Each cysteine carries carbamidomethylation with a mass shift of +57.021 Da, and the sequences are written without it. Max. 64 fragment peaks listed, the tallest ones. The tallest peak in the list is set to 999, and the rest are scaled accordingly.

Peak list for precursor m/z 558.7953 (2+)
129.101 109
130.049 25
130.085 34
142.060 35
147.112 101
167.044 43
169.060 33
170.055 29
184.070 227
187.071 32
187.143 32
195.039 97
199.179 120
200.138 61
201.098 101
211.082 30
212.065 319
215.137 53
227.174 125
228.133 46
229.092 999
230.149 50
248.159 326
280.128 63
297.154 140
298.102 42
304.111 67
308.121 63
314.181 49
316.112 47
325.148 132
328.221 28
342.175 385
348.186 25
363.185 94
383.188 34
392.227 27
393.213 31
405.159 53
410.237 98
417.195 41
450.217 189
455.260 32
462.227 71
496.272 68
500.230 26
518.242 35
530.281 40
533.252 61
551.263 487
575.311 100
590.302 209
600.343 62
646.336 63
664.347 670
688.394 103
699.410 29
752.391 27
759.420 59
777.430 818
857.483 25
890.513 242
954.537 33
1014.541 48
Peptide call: EGEILINNSK
How sure: 90%
Alternatives: none in contention
PTMs: none; Elemental formula: C47H81N13O18; Mass error: -5.6 ppm; Bond coverage: 7 of 9; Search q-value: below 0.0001
Ion assignments: 129.101 = y1-H2O; 130.085 = y1-NH3; 147.112 = y1; 169.060 = b2-H2O; 187.071 = b2; 298.102 = b3-H2O; 316.112 = b3; 348.186 = y3; 462.227 = y4; 575.311 = y5; 688.394 = y6

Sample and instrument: The proteins underwent trypsin digestion. Acquired on Orbitrap Exploris 480 with HCD.